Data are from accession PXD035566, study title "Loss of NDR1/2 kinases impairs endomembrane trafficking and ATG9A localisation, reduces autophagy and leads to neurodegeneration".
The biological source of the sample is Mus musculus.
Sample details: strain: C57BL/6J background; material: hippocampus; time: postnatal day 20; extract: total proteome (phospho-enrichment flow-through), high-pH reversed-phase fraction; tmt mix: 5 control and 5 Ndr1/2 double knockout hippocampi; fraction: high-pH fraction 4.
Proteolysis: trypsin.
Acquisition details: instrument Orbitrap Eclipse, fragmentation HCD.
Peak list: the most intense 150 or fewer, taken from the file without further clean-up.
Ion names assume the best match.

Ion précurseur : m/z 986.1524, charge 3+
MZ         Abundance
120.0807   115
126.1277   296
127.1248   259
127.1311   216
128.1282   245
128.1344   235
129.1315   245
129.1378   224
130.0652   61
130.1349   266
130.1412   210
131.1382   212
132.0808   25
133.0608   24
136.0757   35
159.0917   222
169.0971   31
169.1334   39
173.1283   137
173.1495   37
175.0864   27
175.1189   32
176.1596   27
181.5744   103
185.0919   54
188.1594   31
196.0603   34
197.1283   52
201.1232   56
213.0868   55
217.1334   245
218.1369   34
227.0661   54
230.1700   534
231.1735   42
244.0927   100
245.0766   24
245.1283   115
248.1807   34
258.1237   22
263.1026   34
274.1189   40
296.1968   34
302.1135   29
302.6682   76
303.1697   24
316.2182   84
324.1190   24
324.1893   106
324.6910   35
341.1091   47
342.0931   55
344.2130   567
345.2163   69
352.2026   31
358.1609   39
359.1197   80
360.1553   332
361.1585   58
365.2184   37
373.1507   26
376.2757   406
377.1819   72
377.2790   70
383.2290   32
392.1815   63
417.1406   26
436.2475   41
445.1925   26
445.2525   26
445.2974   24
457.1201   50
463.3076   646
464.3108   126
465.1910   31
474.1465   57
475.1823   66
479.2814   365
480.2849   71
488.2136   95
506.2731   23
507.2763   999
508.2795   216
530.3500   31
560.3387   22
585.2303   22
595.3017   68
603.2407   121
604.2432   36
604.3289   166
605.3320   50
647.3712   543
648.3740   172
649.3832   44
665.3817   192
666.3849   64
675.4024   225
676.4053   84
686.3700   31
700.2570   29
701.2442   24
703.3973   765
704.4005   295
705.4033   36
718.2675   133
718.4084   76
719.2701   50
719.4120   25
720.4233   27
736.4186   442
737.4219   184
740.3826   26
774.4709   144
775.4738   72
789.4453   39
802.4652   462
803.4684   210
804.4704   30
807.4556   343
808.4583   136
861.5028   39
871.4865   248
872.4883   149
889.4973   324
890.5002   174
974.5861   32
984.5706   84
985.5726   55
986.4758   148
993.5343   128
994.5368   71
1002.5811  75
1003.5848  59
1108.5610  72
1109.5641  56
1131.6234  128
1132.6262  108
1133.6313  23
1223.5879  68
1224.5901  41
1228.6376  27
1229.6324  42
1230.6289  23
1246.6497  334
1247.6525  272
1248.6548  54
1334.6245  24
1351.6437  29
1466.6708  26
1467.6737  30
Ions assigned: 376.2757 y1 +K[TMT6plex]; 463.3076 y2 +S; 665.3817 y3 +W[Oxidation]; 736.4186 y4 +A; 807.4556 y5 +A; 993.5343 y6 +W; 1108.5610 y7 +D; 1223.5879 y8 +D; 1351.6437 y9 +Q; 1466.6708 y10 +D; 344.2130 b1 +[TMT6plex]-N; 507.2763 b2 +Y; 604.3289 b3 +P; 703.3973 b4 +V; 802.4652 b5 +V; 889.4973 b6 +S; 1002.5811 b7 +I; 1131.6234 b8 +E; 1246.6497 b9 +D; 445.2974 y2-H2O; 647.3712 y3-H2O; 324.1893 y3-H2O++; 718.4084 y4-H2O; 789.4453 y5-H2O; 1334.6245 y9-NH3; 686.3700 b4-NH3; 871.4865 b6-H2O; 1228.6376 b9-H2O; 1229.6324 b9-NH3; 316.2182 a1; 479.2814 a2; 675.4024 a4; 774.4709 a5; 861.5028 a6; 974.5861 a7; 169.1334 int(PV-CO); 173.1283 int(SI-CO); 185.0919 int(DP-CO); 197.1283 int(PV); 201.1232 int(SI); 213.0868 int(DP); 217.1334 int(PF-CO); 227.0661 int(ED-H2O); 244.0927 int(DQ); 245.0766 int(ED); 245.1283 int(PF); 258.1237 int(WA); 263.1026 int(FD); 274.1189 int(AW[Oxidation]); 296.1968 int(PVV); 302.1135 int(DW); 358.1609 int(IED); 359.1197 int(DQD); 360.1553 int(DPF); 373.1507 int(DWA); 383.2290 int(PVVS); 417.1406 int(DDW); 445.1925 int(SIED); 474.1465 int(DQDD); 475.1823 int(DPFD); 488.2136 int(PFDQ); 603.2407 int(PFDQD); 718.2675 int(PFDQDD); 120.0807 imm F; 136.0757 imm Y; 159.0917 imm W; 230.1700 whole tag; 126.1277 tag reporter; 127.1248 tag reporter; 127.1311 tag reporter; 128.1282 tag reporter; 128.1344 tag reporter; 129.1315 tag reporter; 129.1378 tag reporter; 130.1349 tag reporter; 130.1412 tag reporter; 131.1382 tag reporter; 218.1369 int(PF-CO) 13C; 231.1735 whole tag 13C; 324.6910 y3-H2O++ 13C; 345.2163 b1 13C; 361.1585 int(DPF) 13C; 377.2790 y1 13C; 464.3108 y2 13C; 480.2849 a2 13C; 508.2795 b2 13C; 604.2432 int(PFDQD) 13C; 605.3320 b3 13C; 648.3740 y3-H2O 13C; 649.3832 y3-H2O 13C2; 666.3849 y3 13C; 676.4053 a4 13C; 704.4005 b4 13C; 705.4033 b4 13C2; 719.2701 int(PFDQDD) 13C; 719.4120 y4-H2O 13C; 737.4219 y4 13C; 775.4738 a5 13C; 803.4684 b5 13C; 804.4704 b5 13C2; 808.4583 y5 13C; 872.4883 b6-H2O 13C; 890.5002 b6 13C; 994.5368 y6 13C; 1003.5848 b7 13C; 1109.5641 y7 13C; 1132.6262 b8 13C; 1133.6313 b8 13C2; 1224.5901 y8 13C; 1230.6289 b9-NH3 13C; 1247.6525 b9 13C; 1248.6548 b9 13C2; 1467.6737 y10 13C
Best hit: [TMT6plex]-NYPVVSIEDPFDQDDWAAW[Oxidation]SK[TMT6plex] (high, 90%)
Elemental formula: C130[13C]8H196N28[15N]2O42
Calculated mass: 2955.4332 Da
Precursor mass error: +0.7 ppm
Matched intensity: 91%
Bond coverage: 19 of 20
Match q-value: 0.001
Protein match: Gamma-enolase (Eno2, P17183)
Protein's organism: Mus musculus
Residues the ladder does not order: P10-F11